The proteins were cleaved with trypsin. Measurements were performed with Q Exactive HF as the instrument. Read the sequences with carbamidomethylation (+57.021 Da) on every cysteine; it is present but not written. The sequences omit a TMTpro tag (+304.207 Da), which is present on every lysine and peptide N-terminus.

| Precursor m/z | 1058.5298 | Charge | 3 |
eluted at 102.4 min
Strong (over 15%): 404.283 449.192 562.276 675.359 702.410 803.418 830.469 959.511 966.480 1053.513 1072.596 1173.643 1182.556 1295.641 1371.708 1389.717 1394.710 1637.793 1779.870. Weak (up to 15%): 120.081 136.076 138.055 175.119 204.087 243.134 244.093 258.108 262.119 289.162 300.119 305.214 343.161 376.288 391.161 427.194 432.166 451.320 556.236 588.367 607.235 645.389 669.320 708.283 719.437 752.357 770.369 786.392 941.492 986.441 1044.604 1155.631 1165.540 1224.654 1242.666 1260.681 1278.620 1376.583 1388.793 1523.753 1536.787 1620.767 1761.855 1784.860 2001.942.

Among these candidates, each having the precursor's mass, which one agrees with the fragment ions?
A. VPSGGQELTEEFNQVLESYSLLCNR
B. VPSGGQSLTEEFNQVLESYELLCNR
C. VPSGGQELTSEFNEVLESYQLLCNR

C. The b and y ions that match come to 13 for A, 16 for B and 26 for C.

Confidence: high, 99%
Marked peaks: 120.08 = imm. F, 136.08 = imm. Y, 175.12 = y1, 243.13 = EL internal, 244.09 = NE internal, 258.11 = QE internal, 262.12 = FN internal, 289.16 = y2, 305.21 = intact tag, 343.16 = NEV internal, 376.29 = a1, 391.16 = EFN internal, 404.28 = b1, 427.19 = PSGGQ internal, 432.17 = y3-NH3, 449.19 = y3, 556.24 = PSGGQE internal, 562.28 = y4, 588.37 = b3, 645.39 = b4, 675.36 = y5, 702.41 = b5, 786.39 = y6-NH3, 803.42 = y6, 830.47 = b6, 941.49 = b7-H2O, 959.51 = b7, 966.48 = y7, 1044.60 = a8, 1053.51 = y8, 1072.60 = b8, 1155.63 = b9-H2O, 1165.54 = y9-NH3, 1173.64 = b9, 1182.56 = y9, 1242.67 = b10-H2O, 1260.68 = b10, 1278.62 = y10-NH3, 1295.64 = y10, 1371.71 = b11-H2O, 1389.72 = b11, 1394.71 = y11, 1523.75 = y12, 1536.79 = b12, 1620.77 = y13-NH3, 1637.79 = y13, 1761.86 = b14-H2O, 1779.87 = b14, 1784.86 = y14